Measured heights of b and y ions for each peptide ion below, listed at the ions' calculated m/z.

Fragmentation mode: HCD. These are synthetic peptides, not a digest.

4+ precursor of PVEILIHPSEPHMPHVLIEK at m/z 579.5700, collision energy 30
147.113 31 y1+
197.128 36 b2+
276.155 15 y2+
279.173 5 y7+++
326.171 28 b3+
369.729 13 y6++
401.745 15 b7++
418.255 51 y7++
439.255 18 b4+
450.579 28 b12+++
502.324 5 y4+
505.266 28 y13+++
550.952 18 y14+++
552.339 36 b5+
558.308 21 b10++
572.296 13 b15+++
588.647 3 y15+++
600.832 51 y10++
606.835 8 b11++
626.342 8 y16+++
643.013 3 b17+++
664.036 15 y17+++
665.423 15 b6+
675.364 28 b12++
707.050 49 y18+++
708.869 13 y12++
740.073 26 y19+++
740.884 5 b13++
757.395 100 y13++
802.482 5 b7+
825.925 28 y14++
835.504 77 y7+
882.467 5 y15++
939.009 5 y16++
966.544 13 y8+
995.551 5 y17++
1200.656 5 y10+

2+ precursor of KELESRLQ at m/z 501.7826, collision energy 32
147.076 6 y1+
258.145 6 b2+
260.160 3 y2+
371.229 4 b3+
372.206 2 b6++
416.262 1 y3+
500.271 1 b4+
503.294 30 y4+
587.304 1 b5+
632.336 33 y5+
743.405 2 b6+
745.420 100 y6+
874.463 97 y7+

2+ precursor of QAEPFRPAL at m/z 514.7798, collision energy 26
132.102 4 y1+
200.103 15 b2+
300.192 13 y3+
329.146 17 b3+
350.711 68 y6++
449.233 3 b8++
456.293 11 y4+
603.361 8 y5+
700.414 100 y6+
729.368 2 b6+
829.457 30 y7+
900.494 7 y8+

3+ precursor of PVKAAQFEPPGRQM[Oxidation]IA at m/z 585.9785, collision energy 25
197.128 3 b2+
203.139 2 y2+
325.223 2 b3+
371.716 6 b7++
394.708 4 y7++
436.237 34 b8++
443.234 100 y8++
467.298 1 b5+
484.764 13 b9++
595.356 4 b6+
691.356 2 y6+
742.425 3 b7+
777.398 4 b14++
780.404 2 y14++
788.408 15 y7+
871.467 20 b8+
885.461 34 y8+
1014.504 1 y9+

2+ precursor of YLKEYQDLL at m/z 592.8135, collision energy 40
132.102 72 y1+
245.186 28 y2+
277.155 37 b2+
349.181 2 b5++
405.250 23 b3+
413.211 3 b6++
470.724 3 b7++
534.292 100 b4+
651.335 2 y5+
697.356 28 b5+
825.414 13 b6+
908.472 10 y7+
940.441 40 b7+
1053.525 2 b8+